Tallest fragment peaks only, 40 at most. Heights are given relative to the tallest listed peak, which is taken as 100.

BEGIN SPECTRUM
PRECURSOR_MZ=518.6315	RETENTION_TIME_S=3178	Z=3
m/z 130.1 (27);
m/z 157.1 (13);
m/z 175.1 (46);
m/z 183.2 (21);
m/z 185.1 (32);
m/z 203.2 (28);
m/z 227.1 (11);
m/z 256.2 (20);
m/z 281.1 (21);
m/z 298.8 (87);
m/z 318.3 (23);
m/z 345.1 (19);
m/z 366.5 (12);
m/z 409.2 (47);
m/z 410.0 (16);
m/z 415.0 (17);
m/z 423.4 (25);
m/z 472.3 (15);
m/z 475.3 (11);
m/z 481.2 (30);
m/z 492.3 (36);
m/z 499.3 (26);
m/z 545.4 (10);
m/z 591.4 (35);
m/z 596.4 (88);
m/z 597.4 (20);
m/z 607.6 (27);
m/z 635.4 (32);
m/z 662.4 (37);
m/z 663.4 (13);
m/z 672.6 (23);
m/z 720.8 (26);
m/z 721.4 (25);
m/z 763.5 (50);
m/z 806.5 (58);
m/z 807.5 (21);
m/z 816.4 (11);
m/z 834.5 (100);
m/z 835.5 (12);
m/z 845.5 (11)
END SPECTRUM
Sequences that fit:
* IPETGLHPLPPGLGR (confidence 0.99)
Calculated monoisotopic mass: 1552.8726 Da
Explained intensity: 42%
Bond coverage: 9 of 14
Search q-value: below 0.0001
Order not fixed by the main ion series: E3-L6, P11-G12, L13-G14
Interpreted peaks: [(596.4, "y6+"), (298.8, "y6++"), (806.5, "y8+"), (175.1, "y1+"), (720.8, "y14++"), (499.3, "y5+"), (423.4, "b8++"), (672.6, "y13++"), (807.5, "y8+ 13C"), (183.2, "a2+"), (597.4, "y6+ 13C"), (345.1, "y3+"), (472.3, "y9++"), (157.1, "y1-H2O+"), (845.5, "b8+")]

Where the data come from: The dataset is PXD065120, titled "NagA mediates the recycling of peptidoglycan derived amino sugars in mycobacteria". Sample from Mycolicibacterium smegmatis. Sample conditions: material: whole cells; medium: Middlebrook 7H9; time: mid-exponential phase (OD600 0.8); genotype: wild type. Digestion: trypsin. Instrument = Orbitrap Fusion. The fragment scans are low resolution (about ±0.5 m/z).